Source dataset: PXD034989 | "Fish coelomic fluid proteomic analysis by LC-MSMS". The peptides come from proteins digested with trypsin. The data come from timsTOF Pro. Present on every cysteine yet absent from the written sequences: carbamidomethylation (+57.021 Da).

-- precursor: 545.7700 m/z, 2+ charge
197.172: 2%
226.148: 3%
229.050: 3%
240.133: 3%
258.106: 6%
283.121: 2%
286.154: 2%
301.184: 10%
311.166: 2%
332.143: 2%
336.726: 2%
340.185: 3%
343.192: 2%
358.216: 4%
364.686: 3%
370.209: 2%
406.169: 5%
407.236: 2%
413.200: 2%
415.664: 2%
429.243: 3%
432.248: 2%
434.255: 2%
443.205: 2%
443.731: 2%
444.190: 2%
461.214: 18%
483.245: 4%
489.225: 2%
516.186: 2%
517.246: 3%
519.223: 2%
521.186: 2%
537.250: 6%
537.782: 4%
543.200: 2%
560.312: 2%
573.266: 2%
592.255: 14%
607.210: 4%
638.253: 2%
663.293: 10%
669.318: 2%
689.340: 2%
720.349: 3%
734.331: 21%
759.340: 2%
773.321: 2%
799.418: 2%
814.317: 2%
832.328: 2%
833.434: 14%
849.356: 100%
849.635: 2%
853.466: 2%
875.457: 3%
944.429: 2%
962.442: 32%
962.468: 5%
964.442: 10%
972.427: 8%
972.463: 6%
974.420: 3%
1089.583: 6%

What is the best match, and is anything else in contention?
KIDAAMCGPK, very strong, 99%

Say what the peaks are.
{"301.184": "y3", "461.214": "y4", "592.255": "y5", "663.293": "y6", "734.331": "y7", "849.356": "y8", "962.442": "y9", "944.429": "b9", "443.205": "y4-H2O", "444.190": "y4-NH3", "832.328": "y8-NH3", "340.185": "b3-NH3", "258.106": "int(DAA)"}

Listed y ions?
y3, y4, y5, y6, y7, y8 and y9.

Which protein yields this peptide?
Hemopexin (LOC113108520, A0A6P6Q1X4, Carassius auratus), residues 396 to 405 (shared; other genes: 8).